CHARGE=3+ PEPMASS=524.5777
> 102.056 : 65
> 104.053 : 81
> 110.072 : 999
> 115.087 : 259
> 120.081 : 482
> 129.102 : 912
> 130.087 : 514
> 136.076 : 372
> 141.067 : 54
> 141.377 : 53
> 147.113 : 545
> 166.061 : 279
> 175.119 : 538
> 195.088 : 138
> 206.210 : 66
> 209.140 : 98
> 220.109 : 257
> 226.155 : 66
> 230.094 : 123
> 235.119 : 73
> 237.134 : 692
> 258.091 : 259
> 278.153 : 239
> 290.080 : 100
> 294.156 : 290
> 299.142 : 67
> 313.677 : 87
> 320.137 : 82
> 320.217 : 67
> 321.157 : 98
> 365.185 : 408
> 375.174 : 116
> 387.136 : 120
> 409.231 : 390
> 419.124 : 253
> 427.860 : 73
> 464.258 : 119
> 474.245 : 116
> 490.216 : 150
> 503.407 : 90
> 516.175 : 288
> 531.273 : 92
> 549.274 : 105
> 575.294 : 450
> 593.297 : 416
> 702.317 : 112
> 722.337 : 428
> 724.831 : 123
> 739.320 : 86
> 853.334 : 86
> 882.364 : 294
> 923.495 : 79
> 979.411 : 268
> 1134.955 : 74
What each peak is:
imm E 102.056
imm M 104.053
imm H 110.072
y(1)-18 129.102
y(1)-17 130.087
y(1) 147.113
int HG 195.088
a(2) 209.140
int PC[+57.0215]-28 230.094
b(2) 237.134
int PC[+57.0215] 258.091
y(2) 278.153
int C[+57.0215]E 290.080
b(3) 294.156
y(3) 365.185
int C[+57.0215]EE 419.124
y(4) 464.258
b(5)-18 474.245
b(9)^2 490.216
int PC[+57.0215]EE 516.175
b(6)-18 575.294
b(6) 593.297
y(6) 722.337
y(7) 882.364
Proposed peptide: VHGPTTPC[+57.0215]EEVSMK 99%
Modifications: carbamidomethylation on C8; Calculated mass: 1570.7120 Da; Bond coverage: 10 of 13; From protein: Filamin-B (FLNB, O75369); Order taken from the database: V1-H2, P4-T6

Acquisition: Taxon: Homo sapiens. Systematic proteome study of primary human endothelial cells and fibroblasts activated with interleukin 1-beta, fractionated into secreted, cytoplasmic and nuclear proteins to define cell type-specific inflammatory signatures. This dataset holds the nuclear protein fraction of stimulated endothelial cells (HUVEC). The sample: strain: HUVEC (primary human umbilical vein endothelial cells); material: endothelial cells; treatment: interleukin 1-beta; extract: nuclear protein fraction; method: label-free DDA, Q Exactive. The peptide ions were fragmented by HCD.